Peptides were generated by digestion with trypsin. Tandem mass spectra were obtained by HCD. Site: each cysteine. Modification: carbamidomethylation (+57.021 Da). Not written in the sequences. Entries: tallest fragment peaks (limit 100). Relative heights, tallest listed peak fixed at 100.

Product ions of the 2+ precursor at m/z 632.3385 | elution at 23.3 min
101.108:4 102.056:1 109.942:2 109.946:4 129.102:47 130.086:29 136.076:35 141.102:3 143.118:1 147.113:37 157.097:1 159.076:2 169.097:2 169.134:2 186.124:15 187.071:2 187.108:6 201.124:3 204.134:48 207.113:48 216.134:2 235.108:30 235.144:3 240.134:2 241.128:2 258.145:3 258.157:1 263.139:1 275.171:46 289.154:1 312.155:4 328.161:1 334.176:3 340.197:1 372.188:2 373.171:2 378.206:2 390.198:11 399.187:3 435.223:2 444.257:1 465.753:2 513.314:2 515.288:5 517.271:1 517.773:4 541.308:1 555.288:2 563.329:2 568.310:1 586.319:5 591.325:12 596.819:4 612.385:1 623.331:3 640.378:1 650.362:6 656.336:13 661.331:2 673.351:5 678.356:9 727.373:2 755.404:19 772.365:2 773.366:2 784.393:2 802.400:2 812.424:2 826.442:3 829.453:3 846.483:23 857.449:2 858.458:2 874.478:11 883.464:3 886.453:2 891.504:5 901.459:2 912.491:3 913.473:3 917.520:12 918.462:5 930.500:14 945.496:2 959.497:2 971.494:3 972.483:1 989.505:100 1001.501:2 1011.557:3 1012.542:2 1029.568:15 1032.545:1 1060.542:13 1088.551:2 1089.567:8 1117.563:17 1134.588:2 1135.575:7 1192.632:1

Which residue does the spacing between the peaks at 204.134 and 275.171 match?
The residue mass of alanine (A) is 71.037, which matches the gap of 71.037.

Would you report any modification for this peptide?
No, there is none to report.

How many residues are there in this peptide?
Length: 12 residues.

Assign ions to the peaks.
147.11 = y1, 204.13 = y2, 275.17 = y3, 390.20 = y4, 586.32 = y6, 673.35 = y7, 829.45 = y8, 930.50 = y9, 465.75 = y9 2+, 1029.57 = y10, 515.29 = y10 2+, 1192.63 = y11, 596.82 = y11 2+, 235.11 = b2, 334.18 = b3, 435.22 = b4, 591.33 = b5, 678.36 = b6, 874.48 = b8, 989.51 = b9, 1060.54 = b10, 1117.56 = b11, 129.10 = y1-H2O, 130.09 = y1-NH3, 186.12 = y2-H2O, 187.11 = y2-NH3, 258.15 = y3-NH3, 372.19 = y4-H2O, 373.17 = y4-NH3, 568.31 = y6-H2O, 812.42 = y8-NH3, 912.49 = y9-H2O, 913.47 = y9-NH3, 1011.56 = y10-H2O, 1012.54 = y10-NH3, 661.33 = b6-NH3, 857.45 = b8-NH3, 971.49 = b9-H2O, 972.48 = b9-NH3, 207.11 = a2, 563.33 = a5, 650.36 = a6, 846.48 = a8, 1032.55 = a10, 1089.57 = a11, 623.33 = precursor-H2O 2+, 159.08 = DA-CO internal, 187.07 = DA internal, 201.12 = VT internal, 235.14 = YV-CO internal, 258.16 = TR internal, 263.14 = YV internal, 312.16 = PVD internal, 399.19 = SPVD internal, 444.26 = VTRS internal, 101.11 = imm. K, 136.08 = imm. Y

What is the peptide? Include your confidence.
1) AYVTRSPVDAGK [very high, 99%]

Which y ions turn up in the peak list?
y1, y2, y3, y4, y6, y7, y8, y9, y10 and y11.

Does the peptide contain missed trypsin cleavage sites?
1 found, after R5.